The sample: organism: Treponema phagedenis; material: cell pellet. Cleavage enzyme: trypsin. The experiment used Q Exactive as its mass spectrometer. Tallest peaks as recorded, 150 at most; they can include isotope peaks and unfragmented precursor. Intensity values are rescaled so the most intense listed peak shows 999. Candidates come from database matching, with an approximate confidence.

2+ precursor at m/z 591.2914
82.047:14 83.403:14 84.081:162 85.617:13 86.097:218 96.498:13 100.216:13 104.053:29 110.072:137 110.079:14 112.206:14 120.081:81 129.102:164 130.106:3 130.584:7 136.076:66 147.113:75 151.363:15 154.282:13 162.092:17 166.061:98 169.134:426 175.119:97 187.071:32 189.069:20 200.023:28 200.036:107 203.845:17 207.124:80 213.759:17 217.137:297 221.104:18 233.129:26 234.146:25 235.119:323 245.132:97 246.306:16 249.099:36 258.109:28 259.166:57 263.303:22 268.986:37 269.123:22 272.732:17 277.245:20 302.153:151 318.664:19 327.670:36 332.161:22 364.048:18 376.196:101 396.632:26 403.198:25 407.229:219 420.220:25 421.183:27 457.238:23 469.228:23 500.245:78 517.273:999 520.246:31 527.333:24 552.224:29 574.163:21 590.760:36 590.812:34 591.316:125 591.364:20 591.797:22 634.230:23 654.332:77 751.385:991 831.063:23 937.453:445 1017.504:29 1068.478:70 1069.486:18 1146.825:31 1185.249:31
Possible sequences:
1. LMGEPHPSGTR	99%
Mods: none; Elemental formula: C49H80N16O16S; Precursor error: +2.0 ppm; Intensity explained: 63%; Cleavages seen: 7 of 10; Protein match: Alanine--tRNA ligase (alaS, A0A0B7GYM9); Precursor neutral mass: 1180.568 Da; Cleavage: one end was not made by the enzyme
Assignments:
m/z 175.119: y1
m/z 420.220: y4
m/z 517.273: y5
m/z 654.332: y6
m/z 327.670: y6++
m/z 751.385: y7
m/z 376.196: y7++
m/z 937.453: y9
m/z 469.228: y9++
m/z 245.132: b2
m/z 302.153: b3
m/z 403.198: y4-NH3
m/z 500.245: y5-NH3
m/z 318.664: y6-H2O++
m/z 217.137: a2
m/z 187.071: internal GE
m/z 189.069: internal MG
m/z 207.124: internal PH-CO
m/z 235.119: internal PH
m/z 421.183: internal GEPH
m/z 86.097: L/I immonium
m/z 104.053: M immonium
m/z 110.072: H immonium